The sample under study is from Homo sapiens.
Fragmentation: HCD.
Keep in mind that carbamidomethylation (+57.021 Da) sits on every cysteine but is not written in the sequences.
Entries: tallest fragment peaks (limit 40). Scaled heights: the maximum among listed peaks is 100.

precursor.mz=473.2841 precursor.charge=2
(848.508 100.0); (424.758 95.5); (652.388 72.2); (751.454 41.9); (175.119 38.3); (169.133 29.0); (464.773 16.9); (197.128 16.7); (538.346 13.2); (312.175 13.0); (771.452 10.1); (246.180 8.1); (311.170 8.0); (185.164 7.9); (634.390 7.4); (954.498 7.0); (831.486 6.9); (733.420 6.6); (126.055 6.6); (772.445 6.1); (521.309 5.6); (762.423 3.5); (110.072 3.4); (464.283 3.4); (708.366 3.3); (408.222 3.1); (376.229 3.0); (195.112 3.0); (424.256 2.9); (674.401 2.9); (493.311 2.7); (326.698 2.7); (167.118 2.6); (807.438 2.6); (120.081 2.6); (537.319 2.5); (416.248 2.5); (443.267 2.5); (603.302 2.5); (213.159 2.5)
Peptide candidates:
  PPVNLIHR: firm
Formula: C43H72N14O10 | Monoisotopic mass: 944.5556 Da | Precursor error: -2.0 ppm | Observed mass: 944.554 Da | Residues the ladder does not order: none
Assigned peaks:
110.072	imm H
167.118	a2
169.133	int(PV-CO)
175.119	y1
195.112	b2
197.128	int(PV)
311.170	int(PVN)
312.175	y2
326.698	y5++
376.229	y6++
408.222	b4
416.248	y7-NH3++
424.256	int(PVNL)
424.758	y7++
464.283	precursor-H2O++
464.773	precursor-NH3++
493.311	a5
521.309	b5
538.346	y4
634.390	b6
652.388	y5
674.401	int(PVNLIH)
751.454	y6
771.452	b7
831.486	y7-NH3
848.508	y7